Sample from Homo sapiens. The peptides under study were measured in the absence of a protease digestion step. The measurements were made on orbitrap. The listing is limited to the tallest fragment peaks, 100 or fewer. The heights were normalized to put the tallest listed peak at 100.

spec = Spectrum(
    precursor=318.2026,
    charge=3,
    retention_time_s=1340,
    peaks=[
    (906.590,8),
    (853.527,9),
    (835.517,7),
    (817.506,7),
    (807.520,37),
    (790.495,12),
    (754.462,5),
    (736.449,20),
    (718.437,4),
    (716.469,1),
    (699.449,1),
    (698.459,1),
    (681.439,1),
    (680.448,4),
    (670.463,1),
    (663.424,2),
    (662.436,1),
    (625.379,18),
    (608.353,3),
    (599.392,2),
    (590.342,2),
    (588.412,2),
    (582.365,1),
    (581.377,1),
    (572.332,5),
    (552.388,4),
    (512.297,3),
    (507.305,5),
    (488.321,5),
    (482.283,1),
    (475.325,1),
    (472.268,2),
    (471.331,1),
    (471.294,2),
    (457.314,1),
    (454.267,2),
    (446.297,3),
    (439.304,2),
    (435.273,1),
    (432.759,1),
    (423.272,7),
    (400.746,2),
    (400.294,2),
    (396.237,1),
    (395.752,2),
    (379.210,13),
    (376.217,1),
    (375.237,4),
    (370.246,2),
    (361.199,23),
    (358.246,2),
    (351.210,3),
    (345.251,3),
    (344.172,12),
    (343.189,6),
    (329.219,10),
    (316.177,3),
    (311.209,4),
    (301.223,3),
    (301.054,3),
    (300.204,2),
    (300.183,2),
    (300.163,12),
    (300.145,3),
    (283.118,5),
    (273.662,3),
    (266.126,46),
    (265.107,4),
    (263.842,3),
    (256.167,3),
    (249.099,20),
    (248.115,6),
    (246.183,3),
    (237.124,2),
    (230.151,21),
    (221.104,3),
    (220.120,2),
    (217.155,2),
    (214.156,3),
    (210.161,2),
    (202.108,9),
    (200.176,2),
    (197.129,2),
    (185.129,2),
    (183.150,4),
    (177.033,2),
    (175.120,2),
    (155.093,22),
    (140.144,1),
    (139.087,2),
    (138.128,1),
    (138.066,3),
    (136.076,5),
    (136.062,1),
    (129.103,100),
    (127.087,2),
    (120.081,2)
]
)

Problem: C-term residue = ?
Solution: Valine [V].

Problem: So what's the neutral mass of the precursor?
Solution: 951.586 Da, calculated as (m/z − 1.00728) × 3.

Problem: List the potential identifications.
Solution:
* HQLKTKVV - very high, 99%

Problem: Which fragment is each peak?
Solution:
266.13  b2+
807.52  a7+
361.20  b3-H2O+
249.10  b2-NH3+
736.45  b6+
379.21  b3+
329.22  internal-TKV
817.51  b7-H2O+
835.52  b7+
248.12  b2-H2O+
507.31  b4+
311.21  internal-TKV-H2O
718.44  b6-H2O+
446.30  y4+
608.35  b5+
345.25  y3+
217.16  y2+
358.25  internal-KTK
590.34  b5-H2O+
471.29  internal-QLKT
370.25  internal-QLK
457.31  internal-KTKV
471.33  internal-LKTK

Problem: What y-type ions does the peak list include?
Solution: y2, y3 and y4.

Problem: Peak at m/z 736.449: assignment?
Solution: The ion b6+ gives the peak at m/z 736.449; it corresponds to the first 6 residues (HQLKTK), charge 1+.

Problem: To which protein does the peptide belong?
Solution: Zinc finger protein AEBP2 (AEBP2, Q6ZN18), residues 468 to 475.